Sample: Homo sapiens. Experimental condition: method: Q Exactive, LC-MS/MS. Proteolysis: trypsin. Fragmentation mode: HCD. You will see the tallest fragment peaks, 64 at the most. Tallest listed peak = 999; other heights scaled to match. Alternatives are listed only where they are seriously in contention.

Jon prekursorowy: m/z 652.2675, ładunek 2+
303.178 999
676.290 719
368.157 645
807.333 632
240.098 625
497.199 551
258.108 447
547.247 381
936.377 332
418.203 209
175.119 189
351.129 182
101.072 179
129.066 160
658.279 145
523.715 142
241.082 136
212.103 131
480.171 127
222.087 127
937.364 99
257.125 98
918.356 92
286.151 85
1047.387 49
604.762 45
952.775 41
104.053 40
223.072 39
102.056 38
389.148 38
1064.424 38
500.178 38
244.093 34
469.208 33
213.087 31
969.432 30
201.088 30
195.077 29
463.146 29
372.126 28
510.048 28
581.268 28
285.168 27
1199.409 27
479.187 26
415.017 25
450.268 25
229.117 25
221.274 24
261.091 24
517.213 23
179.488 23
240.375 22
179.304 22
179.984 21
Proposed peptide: (pyro)-QQQEMEEDQR (prob. 0.99)
Mods: cyclisation to pyroglutamate on the N-terminus
Bonds covered: 8 of 9
Taxon: Homo sapiens
Observed mass: 1302.520 Da
Residues whose order the peaks leave open: Q1-Q2
Ions assigned: 303.178 y2, 676.290 y5, 368.157 b3, 807.333 y6, 240.098 b2, 497.199 b4, 258.108 internal QE, 547.247 y4, 936.377 y7, 418.203 y3, 175.119 y1, 351.129 b3-NH3, 101.072 imm Q, 658.279 y5-H2O, 523.715 y8-H2O++, 212.103 a2, 480.171 b4-NH3, 222.087 b2-H2O, 257.125 internal QQ, 918.356 y7-H2O, 286.151 y2-NH3, 104.053 imm M, 223.072 b2-NH3, 102.056 imm E, 389.148 internal QEM, 1064.424 y8, 244.093 internal DQ, 469.208 a4, 285.168 y2-H2O, 479.187 b4-H2O, 261.091 internal EM